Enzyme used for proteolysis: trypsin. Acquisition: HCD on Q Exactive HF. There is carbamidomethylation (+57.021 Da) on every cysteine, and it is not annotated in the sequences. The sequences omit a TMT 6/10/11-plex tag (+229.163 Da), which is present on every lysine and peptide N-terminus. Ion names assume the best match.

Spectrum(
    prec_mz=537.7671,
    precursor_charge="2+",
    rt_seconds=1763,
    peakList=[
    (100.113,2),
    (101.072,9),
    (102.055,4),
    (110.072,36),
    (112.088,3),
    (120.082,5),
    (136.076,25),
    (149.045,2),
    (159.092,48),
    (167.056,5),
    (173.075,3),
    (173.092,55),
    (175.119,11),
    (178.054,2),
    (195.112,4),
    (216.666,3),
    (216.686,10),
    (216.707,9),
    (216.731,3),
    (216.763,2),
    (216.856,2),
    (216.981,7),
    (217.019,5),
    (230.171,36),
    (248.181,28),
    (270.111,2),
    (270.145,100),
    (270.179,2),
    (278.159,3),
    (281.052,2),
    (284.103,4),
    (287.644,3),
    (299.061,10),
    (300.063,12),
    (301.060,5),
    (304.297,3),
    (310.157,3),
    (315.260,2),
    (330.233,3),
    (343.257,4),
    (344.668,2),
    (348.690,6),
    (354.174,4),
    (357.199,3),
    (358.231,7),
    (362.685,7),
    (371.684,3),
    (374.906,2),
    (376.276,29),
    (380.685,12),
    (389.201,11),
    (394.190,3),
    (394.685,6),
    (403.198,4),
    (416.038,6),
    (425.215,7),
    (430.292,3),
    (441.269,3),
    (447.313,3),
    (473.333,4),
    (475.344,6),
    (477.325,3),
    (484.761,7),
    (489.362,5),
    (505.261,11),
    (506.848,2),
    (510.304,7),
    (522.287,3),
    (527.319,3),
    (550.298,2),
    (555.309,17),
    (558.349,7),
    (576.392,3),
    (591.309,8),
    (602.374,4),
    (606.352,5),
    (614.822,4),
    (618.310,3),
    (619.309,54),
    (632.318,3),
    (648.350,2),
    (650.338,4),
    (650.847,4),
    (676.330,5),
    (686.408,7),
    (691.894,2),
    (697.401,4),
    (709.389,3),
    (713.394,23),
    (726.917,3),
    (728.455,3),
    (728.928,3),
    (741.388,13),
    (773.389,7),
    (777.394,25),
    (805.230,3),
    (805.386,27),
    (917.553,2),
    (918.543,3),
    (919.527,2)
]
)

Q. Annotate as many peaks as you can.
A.
101.072 imm(Q)
159.092 imm(W)
173.092 y2+
230.171 intact tag
270.145 y3+
330.233 a1+
358.231 b1+
441.269 b2-CH4SO+
505.261 b2+
555.309 b3-CH4SO+
591.309 a3+
619.309 b3+
741.388 b4-CH4SO+
777.394 a4+
805.386 b4+

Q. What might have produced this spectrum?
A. QM[Oxidation]NWPPG (0.90)

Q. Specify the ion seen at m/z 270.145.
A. Ion: y3+. m/z: 270.145. Corresponds to the last 3 residues (PPG), charge 1+.

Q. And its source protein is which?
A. Adenosine 5'-monophosphoramidase HINT1 (Hint1, P62959), residues 120 to 126; the same sequence is also encoded elsewhere (other genes: 1).

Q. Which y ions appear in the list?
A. y2 and y3.